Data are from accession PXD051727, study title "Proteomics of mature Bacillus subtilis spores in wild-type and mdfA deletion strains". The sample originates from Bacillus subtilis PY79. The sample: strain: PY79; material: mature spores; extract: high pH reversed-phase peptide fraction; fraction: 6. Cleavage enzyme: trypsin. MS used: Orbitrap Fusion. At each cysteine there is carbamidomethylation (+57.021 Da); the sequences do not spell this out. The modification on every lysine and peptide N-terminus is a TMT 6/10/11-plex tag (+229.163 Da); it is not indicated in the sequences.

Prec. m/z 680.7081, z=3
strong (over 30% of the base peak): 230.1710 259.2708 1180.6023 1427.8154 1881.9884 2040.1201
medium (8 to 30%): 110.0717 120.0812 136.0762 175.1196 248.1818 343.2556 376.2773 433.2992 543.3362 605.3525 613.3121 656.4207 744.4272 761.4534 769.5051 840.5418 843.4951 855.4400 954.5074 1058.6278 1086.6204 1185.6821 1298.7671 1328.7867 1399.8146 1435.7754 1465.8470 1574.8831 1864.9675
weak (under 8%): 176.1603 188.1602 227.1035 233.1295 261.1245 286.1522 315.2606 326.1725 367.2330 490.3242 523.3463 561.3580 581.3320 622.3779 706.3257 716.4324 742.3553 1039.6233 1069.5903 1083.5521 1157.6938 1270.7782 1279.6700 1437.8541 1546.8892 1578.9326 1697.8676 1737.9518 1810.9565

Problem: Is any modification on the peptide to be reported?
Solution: No modifications to list.

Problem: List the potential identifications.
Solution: LFDRVPEVLEFYQR, 0.99

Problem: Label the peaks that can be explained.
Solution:
m/z 120.08: imm(F)
m/z 136.08: imm(Y)
m/z 175.12: y1
m/z 230.17: intact tag
m/z 286.15: y2-17
m/z 315.26: a1
m/z 326.17: VPE internal
m/z 343.26: b1
m/z 490.32: b2
m/z 605.35: b3
m/z 613.31: y4
m/z 742.36: y5
m/z 744.43: b4-17
m/z 761.45: b4
m/z 843.50: b5-17
m/z 855.44: y6
m/z 954.51: y7
m/z 1058.63: a7
m/z 1069.59: b7-17
m/z 1083.55: y8
m/z 1086.62: b7
m/z 1157.69: a8
m/z 1180.60: y9
m/z 1185.68: b8
m/z 1270.78: a9
m/z 1279.67: y10
m/z 1298.77: b9
m/z 1399.81: a10
m/z 1427.82: b10
m/z 1435.78: y11
m/z 1546.89: a11
m/z 1574.88: b11
m/z 1697.87: y13
m/z 1737.95: b12
m/z 2040.12: precursor

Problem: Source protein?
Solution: ATP-dependent DNA helicase PcrA (pcrA, O34580), residues 202 to 215.

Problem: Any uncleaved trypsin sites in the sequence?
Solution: Total missed: 1 (after R4).

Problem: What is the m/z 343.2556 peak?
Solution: m/z: 343.2556 | Ion: b1 | Description: the first residue (L), charge 1+

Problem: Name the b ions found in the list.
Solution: b1, b2, b3, b4, b7, b8, b9, b10, b11 and b12.